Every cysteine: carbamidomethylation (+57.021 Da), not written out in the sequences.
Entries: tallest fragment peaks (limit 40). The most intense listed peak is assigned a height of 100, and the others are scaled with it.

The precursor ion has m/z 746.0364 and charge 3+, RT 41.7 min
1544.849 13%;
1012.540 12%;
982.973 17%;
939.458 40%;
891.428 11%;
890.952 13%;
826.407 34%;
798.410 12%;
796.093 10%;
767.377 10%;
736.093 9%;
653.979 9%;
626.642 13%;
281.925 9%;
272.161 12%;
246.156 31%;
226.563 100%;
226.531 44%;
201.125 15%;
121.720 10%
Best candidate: SALSPEGPANAGGDGRPVELDAR
Match confidence: weak
Measured neutral mass: 2235.087 Da
What each peak is: 246.16 y2; 272.16 b3; 826.41 y17^2; 939.46 y19^2; 982.97 y20^2; 1012.54 y9

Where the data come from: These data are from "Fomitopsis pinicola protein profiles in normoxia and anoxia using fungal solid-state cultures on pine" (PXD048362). The sample under study is from Fomitopsis pinicola. The protein sample was treated with trypsin for digestion. Run on Orbitrap Exploris 480.